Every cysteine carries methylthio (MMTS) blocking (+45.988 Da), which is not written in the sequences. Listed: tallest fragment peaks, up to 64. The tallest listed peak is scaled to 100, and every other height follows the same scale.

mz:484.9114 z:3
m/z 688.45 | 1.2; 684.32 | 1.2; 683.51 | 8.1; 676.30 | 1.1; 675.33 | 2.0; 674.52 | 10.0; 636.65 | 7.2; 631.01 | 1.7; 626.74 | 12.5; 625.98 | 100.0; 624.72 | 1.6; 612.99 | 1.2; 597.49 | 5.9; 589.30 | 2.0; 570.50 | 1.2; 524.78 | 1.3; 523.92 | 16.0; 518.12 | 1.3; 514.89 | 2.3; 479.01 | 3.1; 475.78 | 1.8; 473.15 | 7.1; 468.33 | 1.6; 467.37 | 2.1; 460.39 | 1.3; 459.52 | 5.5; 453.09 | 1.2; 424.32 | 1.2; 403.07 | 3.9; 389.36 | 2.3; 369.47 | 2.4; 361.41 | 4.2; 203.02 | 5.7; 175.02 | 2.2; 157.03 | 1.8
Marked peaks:
625.98 → y11^2+
523.92 → y9^2+
674.52 → y12-18^2+
683.51 → y12^2+
597.49 → y10^2+
203.02 → b2
459.52 → y8^2+
403.07 → y7^2+
479.01 → precursor-18^3+
514.89 → y9-18^2+
175.02 → a2
589.30 → y5
Proposed peptides: {"SDGFEISKEELAK": "99%"}
Molecular formula: C63H101N15O24
Calculated mass: 1451.7144 Da
Matched intensity: 73%
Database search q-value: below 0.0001
Observed mass: 1451.712 Da

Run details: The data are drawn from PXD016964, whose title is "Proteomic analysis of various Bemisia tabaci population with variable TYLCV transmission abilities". The sample derives from Bemisia tabaci. The sample: material: whole adult insects; medium: cotton seedlings. Digested with trypsin. The spectra were recorded on LTQ Orbitrap Velos. Fragment m/z values are accurate only to about 0.5.